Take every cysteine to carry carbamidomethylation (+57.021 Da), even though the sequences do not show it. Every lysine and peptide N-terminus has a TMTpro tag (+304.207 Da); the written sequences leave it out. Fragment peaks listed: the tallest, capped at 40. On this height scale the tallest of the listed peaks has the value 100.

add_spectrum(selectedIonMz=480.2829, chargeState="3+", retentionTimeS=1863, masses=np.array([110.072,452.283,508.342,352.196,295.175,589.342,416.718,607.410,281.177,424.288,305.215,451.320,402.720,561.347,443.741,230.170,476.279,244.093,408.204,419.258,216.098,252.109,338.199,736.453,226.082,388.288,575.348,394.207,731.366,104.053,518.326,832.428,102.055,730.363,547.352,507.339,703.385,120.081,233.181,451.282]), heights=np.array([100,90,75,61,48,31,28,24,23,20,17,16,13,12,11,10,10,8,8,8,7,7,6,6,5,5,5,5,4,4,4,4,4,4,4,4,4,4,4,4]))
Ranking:
#1 FHNEVGK (confidence 99%)
Elemental formula: C53[13C]14H105N13[15N]4O17 | Mass error: +3.0 ppm | Matched intensity: 82% | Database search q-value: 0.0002 | Protein's organism: Homo sapiens | Neutral mass: 1437.827 Da | Order taken from the database: none
Peak identities:
imm H	110.072
b1	452.283
y2	508.342
b3²⁺	352.196
b2²⁺	295.175
b2	589.342
b4²⁺	416.718
y3	607.410
a1	424.288
cleaved tag	305.215
y1	451.320
a2	561.347
int(NE)	244.093
b4-NH3²⁺	408.204
int(NE-CO)	216.098
int(HN)	252.109
y4	736.453
int(NE-H2O)	226.082
b4	832.428
imm E	102.055
b3	703.385
imm F	120.081

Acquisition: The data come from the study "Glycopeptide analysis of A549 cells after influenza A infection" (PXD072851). The peptides result from digestion with trypsin. Fragmentation was carried out by HCD.